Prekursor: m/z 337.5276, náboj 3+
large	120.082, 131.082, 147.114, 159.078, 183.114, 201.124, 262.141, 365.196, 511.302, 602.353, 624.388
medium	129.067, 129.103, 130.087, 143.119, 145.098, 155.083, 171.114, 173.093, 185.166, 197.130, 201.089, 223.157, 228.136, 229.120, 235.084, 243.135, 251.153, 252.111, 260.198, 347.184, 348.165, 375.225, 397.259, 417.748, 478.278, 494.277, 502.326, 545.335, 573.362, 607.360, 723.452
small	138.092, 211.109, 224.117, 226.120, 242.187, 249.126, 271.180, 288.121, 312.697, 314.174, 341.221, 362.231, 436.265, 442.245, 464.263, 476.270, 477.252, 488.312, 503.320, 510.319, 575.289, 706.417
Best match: SAEVINHLK
Match confidence: 99%
Could also be: nothing close
Modified residues: none | Calculated monoisotopic mass: 1009.5556 Da | Error: +5.3 ppm | Stretches of unproven order: S1-A2
Identified fragments:
* 129.103 = y1-H2O
* 130.087 = y1-NH3
* 131.082 = a2
* 147.114 = y1
* 159.078 = b2
* 242.187 = y2-H2O
* 260.198 = y2
* 288.121 = b3
* 312.697 = y5++
* 362.231 = y6++
* 365.196 = int(INH)
* 397.259 = y3
* 417.748 = y7-H2O++
* 464.263 = int(VINH)
* 478.278 = int(INHL)
* 494.277 = y4-NH3
* 511.302 = y4
* 607.360 = y5-NH3
* 624.388 = y5
* 723.452 = y6

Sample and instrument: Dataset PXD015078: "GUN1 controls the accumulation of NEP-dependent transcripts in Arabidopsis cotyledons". The sample comes from Arabidopsis thaliana. Sample details: strain: Col-0; genotype: wild type; material: seedlings (cotyledons); treatment: lincomycin; time: 6 days after sowing; extract: soluble protein fraction. The digesting enzyme was trypsin. The instrument in this experiment was Q Exactive.